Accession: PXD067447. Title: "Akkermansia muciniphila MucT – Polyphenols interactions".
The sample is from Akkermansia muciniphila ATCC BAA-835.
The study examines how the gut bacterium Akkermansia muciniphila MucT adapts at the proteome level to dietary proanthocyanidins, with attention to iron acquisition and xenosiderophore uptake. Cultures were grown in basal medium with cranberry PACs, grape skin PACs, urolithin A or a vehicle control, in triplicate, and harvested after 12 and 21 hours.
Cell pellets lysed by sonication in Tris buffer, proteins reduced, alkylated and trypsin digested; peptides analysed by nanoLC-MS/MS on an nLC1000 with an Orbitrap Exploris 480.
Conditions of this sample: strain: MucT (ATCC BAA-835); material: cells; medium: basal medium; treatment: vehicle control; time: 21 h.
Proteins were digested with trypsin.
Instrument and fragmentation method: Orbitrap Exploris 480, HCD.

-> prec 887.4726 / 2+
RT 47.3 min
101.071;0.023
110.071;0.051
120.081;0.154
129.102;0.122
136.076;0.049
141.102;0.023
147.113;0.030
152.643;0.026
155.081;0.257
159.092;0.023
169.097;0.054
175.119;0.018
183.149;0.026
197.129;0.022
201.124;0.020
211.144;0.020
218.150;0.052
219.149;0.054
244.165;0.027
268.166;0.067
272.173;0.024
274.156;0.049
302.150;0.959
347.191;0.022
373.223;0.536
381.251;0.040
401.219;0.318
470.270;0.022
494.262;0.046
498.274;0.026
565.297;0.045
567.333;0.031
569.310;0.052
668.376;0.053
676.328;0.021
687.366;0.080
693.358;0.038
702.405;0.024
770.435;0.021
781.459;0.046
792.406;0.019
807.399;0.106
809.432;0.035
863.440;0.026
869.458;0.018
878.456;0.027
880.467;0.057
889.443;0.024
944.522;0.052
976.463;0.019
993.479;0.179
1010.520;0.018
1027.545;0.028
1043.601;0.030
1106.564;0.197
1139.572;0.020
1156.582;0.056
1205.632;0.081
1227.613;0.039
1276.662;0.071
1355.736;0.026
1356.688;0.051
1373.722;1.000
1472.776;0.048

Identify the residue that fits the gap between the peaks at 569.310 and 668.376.
The gap comes to 99.066. The residue that fits is valine (V), residue mass 99.068.

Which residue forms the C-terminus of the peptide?
K = lysine.

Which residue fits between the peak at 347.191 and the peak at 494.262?
Subtraction gives 147.071, which matches the residue mass of phenylalanine (F) (147.068).

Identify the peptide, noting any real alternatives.
PGFVPAVLWNQAFEAK, probability 99%

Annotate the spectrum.
101.07 Q immonium, 120.08 F immonium, 129.10 y1-H2O, 141.10 internal PA-CO, 147.11 y1, 155.08 b2, 159.09 W immonium, 169.10 internal PA, 197.13 internal VP, 201.12 y2-NH3, 218.15 y2, 268.17 internal VPA, 274.16 a3, 302.15 b3, 347.19 y3, 373.22 a4, 381.25 internal PAVL, 401.22 b4, 494.26 y4, 498.27 b5, 565.30 y5, 567.33 internal PAVLW, 569.31 b6, 668.38 b7, 676.33 y6-NH3, 687.37 y12²⁺, 693.36 y6, 781.46 b8, 807.40 y7, 993.48 y8, 1106.56 y9, 1205.63 y10, 1276.66 y11, 1356.69 y12-NH3, 1373.72 y12, 1472.78 y13

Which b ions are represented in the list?
b2, b3, b4, b5, b6, b7 and b8.

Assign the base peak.
m/z 1373.722 is due to y12, that is, the last 12 residues (PAVLWNQAFEAK), charge 1+.

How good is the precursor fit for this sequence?
Theory gives m/z 887.4698; the error is then +3.2 ppm.

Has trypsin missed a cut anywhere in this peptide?
The peptide contains none.